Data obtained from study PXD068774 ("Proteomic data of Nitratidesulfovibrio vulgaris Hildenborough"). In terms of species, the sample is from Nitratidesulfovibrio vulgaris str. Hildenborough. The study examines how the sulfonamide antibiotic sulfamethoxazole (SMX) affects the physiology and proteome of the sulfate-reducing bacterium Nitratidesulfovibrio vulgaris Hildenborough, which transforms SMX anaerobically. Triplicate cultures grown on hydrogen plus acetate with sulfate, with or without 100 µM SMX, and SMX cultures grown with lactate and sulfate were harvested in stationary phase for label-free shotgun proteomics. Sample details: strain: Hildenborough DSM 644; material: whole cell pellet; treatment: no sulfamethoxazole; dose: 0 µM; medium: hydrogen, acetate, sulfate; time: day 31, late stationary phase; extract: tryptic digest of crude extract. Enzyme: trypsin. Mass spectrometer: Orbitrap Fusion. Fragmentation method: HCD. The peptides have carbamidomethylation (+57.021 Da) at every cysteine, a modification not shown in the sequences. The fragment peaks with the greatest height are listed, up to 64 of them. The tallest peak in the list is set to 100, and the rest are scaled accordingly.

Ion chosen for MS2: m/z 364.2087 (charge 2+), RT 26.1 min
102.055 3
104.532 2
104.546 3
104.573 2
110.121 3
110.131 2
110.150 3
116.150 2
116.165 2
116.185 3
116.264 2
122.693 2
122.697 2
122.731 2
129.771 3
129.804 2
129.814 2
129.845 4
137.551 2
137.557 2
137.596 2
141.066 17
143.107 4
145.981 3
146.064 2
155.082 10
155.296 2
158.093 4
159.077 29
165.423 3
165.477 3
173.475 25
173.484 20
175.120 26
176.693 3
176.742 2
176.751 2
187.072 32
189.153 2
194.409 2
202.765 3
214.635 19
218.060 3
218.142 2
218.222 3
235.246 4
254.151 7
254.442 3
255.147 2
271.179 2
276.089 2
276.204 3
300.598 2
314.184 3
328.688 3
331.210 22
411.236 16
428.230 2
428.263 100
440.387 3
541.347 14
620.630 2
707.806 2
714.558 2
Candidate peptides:
- GELPGVR: moderate
Fragment matches: imm. E (102.055), internal PG (155.082), y1-NH3 (158.093), a2 (159.077), y1 (175.120), b2 (187.072), y4++ (214.635), internal PGV (254.151), y5++ (271.179), y3-NH3 (314.184), y3 (331.210), y4-NH3 (411.236), y4 (428.263), y5 (541.347)